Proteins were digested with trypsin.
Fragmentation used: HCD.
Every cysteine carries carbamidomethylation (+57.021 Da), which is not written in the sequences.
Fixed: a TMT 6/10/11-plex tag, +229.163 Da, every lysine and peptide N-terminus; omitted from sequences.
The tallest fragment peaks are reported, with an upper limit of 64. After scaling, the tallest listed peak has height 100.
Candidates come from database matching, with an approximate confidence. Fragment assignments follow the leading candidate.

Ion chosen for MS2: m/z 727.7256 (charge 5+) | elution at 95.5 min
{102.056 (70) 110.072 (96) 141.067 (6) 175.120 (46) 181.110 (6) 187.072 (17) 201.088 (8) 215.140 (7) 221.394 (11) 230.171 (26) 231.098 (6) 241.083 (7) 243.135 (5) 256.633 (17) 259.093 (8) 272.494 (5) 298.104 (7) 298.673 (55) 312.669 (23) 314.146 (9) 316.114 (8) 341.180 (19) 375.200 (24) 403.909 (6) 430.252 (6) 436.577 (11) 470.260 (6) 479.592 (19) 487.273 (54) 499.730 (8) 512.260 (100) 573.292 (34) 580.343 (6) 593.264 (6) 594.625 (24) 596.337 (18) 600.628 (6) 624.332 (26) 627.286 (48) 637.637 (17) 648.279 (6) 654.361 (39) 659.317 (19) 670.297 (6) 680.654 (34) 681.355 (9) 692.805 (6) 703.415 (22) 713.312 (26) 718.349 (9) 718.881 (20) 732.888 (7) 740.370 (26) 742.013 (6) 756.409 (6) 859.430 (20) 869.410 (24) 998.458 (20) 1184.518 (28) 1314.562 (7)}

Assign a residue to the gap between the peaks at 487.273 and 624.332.
The residue mass of histidine (H) is 137.059, which matches the gap of 137.059.

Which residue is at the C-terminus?
Arginine, i.e. R.

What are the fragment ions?
175.120,y1
375.200,y3
512.260,y4
256.633,y4^2
627.286,y5
314.146,y5^2
740.370,y6
869.410,y7
998.458,y8
499.730,y8^2
1184.518,y10
692.805,y12^2
430.252,b2
487.273,b3
624.332,b4
312.669,b4^2
681.355,b5
341.180,b5^2
654.361,b9^2
436.577,b9^3
718.881,b10^2
479.592,b10^3
670.297,b14^3
713.312,b15^3
648.279,y11-H2O^2
596.337,a4
187.072,internal EG
201.088,internal AE
215.140,internal EL-CO
231.098,internal EE-CO
241.083,internal EE-H2O
243.135,internal EL
259.093,internal EE
298.104,internal EGE-H2O
316.114,internal EGE
756.409,internal PGKDE
102.056,Imm-E
110.072,Imm-H
230.171,intact tag

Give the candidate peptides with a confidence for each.
EAGHGPGKDEM[Oxidation]T[Phospho]DEELAEGEEEIDHAER (99%)

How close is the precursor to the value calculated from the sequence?
Calc. m/z 727.7237, error +2.6 ppm.